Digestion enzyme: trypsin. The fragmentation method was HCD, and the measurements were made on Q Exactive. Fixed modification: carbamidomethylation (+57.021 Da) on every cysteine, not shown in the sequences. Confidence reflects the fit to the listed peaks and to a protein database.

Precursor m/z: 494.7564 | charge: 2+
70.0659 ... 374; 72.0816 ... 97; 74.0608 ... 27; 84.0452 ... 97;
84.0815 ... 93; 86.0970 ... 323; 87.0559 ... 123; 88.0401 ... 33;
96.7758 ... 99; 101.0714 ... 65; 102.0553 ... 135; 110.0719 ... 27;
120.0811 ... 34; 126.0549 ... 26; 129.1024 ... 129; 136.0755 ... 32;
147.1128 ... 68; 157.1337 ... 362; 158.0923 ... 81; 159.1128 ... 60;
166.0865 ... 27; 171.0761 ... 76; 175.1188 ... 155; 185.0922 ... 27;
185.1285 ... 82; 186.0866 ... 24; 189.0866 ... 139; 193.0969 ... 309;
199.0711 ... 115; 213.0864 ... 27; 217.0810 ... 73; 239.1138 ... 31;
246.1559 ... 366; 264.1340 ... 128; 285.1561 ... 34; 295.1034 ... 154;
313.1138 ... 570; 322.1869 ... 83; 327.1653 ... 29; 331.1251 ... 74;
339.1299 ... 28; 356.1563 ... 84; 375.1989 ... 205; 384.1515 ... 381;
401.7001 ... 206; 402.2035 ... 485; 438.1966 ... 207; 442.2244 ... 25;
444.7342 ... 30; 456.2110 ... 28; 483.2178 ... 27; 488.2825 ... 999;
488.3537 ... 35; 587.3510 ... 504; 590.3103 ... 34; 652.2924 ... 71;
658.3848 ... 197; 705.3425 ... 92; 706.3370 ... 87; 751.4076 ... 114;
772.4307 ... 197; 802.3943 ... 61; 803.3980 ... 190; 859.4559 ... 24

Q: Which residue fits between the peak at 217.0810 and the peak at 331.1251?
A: A residue mass of 114.0429, that of asparagine (N), matches the observed gap of 114.0441.

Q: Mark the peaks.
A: imm V 72.0816 | imm E-H2O 84.0452 | imm L/I 86.0970 | imm N 87.0559 | a1 102.0553 | y1-NH3 158.0923 | y1 175.1188 | int. NA 186.0866 | a2 189.0866 | b2-H2O 199.0711 | b2 217.0810 | y2 246.1559 | int. NAV 285.1561 | b3-H2O 313.1138 | b3 331.1251 | y3 375.1989 | b4-H2O 384.1515 | b5-H2O 483.2178 | y4 488.2825 | y5 587.3510 | y6 658.3848 | y7 772.4307 | y8 859.4559

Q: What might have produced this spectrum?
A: ESNAVLEAR
Confidence: confident

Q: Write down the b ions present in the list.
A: b2 and b3.

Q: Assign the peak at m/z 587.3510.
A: m/z: 587.3510 | Ion: y5 | Description: the last 5 residues (VLEAR), charge 1+

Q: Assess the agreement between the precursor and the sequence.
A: Since the calculated m/z is 494.7565, the error works out to -0.3 ppm.